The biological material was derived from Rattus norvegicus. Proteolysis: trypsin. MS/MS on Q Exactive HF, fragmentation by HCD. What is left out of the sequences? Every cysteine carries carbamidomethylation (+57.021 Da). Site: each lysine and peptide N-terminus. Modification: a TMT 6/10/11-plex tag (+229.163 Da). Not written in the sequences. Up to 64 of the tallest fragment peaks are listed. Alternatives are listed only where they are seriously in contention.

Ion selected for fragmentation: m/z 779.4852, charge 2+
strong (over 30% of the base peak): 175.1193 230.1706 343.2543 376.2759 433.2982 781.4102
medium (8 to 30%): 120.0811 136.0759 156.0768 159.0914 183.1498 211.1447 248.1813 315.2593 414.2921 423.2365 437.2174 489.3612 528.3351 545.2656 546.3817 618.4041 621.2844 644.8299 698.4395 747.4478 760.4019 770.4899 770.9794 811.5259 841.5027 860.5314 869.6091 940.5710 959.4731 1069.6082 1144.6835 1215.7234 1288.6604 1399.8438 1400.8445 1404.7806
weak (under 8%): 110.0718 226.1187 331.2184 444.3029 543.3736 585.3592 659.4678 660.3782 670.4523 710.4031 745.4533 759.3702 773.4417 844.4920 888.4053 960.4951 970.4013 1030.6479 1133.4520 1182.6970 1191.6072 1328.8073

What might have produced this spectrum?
{"LANGLLEELK": "firm, 99%"}

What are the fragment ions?
230.1706 is whole tag, 315.2593 is a1, 343.2543 is b1, 376.2759 is y1, 414.2921 is b2, 489.3612 is y2, 528.3351 is b3, 585.3592 is b4, 618.4041 is y3, 698.4395 is b5, 747.4478 is y4, 770.4899 is precursor-H2O++, 770.9794 is precursor-NH3++, 811.5259 is b6, 860.5314 is y5, 940.5710 is b7, 1030.6479 is y7, 1069.6082 is b8, 1144.6835 is y8, 1182.6970 is b9, 1215.7234 is y9

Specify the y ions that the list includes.
y1, y2, y3, y4, y5, y7, y8 and y9.

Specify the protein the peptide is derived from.
Stalled ribosome sensor GCN1 (Gcn1, F1LRI5), residues 600 to 609.

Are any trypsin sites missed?
No site was missed.

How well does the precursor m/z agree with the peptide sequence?
Against the calculated m/z of 779.4844, the error is +1.0 ppm.